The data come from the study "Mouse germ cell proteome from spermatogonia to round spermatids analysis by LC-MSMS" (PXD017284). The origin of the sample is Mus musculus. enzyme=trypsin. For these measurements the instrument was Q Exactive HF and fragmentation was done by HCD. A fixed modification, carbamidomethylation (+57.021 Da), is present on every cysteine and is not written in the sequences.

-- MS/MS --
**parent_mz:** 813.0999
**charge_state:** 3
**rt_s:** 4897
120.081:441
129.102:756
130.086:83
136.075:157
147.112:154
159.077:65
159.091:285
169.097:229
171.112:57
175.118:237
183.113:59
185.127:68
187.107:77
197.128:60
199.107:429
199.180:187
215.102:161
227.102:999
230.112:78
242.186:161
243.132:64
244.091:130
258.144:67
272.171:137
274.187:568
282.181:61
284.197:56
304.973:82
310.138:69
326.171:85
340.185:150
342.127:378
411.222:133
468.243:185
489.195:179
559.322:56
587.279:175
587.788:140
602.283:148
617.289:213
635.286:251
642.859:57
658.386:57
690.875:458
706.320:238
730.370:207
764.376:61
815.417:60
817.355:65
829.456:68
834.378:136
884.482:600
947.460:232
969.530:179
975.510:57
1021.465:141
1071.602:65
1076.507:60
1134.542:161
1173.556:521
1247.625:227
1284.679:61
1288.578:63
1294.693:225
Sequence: VDVTFGPVVSAAPALEPEVLGDVR
Certainty: good, 90%
Modifications: none
Elemental formula: C110H177N27O35
Mass error: -5.0 ppm
Intensity explained: 25%
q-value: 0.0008
Protein's organism: Mus musculus
Neutral mass: 2436.278 Da
Explained peaks: [(175.118, "y1"), (274.187, "y2"), (559.322, "y5"), (658.386, "y6"), (884.482, "y8"), (1294.693, "y12"), (215.102, "b2"), (187.107, "a2"), (230.112, "int(SAA)"), (258.144, "int(VSA)"), (282.181, "int(PAL)"), (326.171, "int(PEV)"), (340.185, "int(LEP)"), (411.222, "int(PALE)"), (120.081, "imm F")]